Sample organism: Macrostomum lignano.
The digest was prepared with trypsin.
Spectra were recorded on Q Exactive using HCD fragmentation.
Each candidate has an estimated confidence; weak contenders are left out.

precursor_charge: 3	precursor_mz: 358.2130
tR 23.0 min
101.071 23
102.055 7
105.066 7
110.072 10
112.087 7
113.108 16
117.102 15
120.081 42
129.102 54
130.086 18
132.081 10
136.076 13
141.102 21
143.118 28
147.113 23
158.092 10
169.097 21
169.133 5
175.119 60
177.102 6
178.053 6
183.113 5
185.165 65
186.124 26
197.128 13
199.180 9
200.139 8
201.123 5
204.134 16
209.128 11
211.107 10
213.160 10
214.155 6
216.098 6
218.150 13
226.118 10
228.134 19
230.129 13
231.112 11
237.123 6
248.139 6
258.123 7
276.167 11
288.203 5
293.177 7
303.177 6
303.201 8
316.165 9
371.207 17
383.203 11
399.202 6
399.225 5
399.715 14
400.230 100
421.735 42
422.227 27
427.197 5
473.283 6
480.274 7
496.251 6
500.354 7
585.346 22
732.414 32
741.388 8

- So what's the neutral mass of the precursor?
  From (m/z − 1.00728) × 3 we get 1071.617 Da.

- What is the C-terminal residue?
  R = arginine.

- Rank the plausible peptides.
    IVQFK(cam)PQR (probable)

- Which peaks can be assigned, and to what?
  y3 at 400.230, a2 at 185.165, y1 at 175.119, imm F at 120.081, y5 at 732.414, y6-NH3²⁺ at 422.227, imm Q at 101.071, y4 at 585.346, y3-NH3 at 383.203, b2 at 213.160, y1-NH3 at 158.092, imm R-NH3 at 112.087, y4²⁺ at 293.177, y7²⁺ at 480.274, y2 at 303.177

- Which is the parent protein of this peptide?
  VWFA domain-containing protein (A0A1I8G8D6), residues 3026 to 3033; number of other genes with the same peptide: 2.

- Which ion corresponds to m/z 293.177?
  Ion: y4²⁺. m/z: 293.177. Corresponds to the last 4 residues (KPQR), charge 2+.